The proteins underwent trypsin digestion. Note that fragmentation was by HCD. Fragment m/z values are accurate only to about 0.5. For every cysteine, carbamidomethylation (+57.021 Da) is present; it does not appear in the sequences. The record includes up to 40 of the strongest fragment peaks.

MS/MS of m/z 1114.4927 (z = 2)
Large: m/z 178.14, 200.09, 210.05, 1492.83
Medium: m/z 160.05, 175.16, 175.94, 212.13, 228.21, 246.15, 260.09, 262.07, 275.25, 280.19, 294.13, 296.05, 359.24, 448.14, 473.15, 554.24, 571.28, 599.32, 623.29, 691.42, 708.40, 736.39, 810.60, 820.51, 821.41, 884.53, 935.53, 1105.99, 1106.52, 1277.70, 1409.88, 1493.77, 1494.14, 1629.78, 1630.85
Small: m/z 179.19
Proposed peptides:
1. FGQEHHSQTQLDENESWR (confidence 0.90)
Chemical formula: C94H134N30O34 | Calculated mass: 2226.9679 Da | Precursor error: +1.3 ppm | Explained intensity: 30% | Observed mass: 2226.971 Da | Peptide ends: one end was not made by the enzyme | Order taken from the database: F1-H5, S7-Q8, T9-L11, N14-W17
Peak assignments: 175.16 -> y1, 691.42 -> y5, 820.51 -> y6, 935.53 -> y7, 1277.70 -> y10, 1492.83 -> y12, 1629.78 -> y13, 599.32 -> b5, 736.39 -> b6, 571.28 -> a5, 708.40 -> a6, 821.41 -> y6 iso1, 1493.77 -> y12 iso1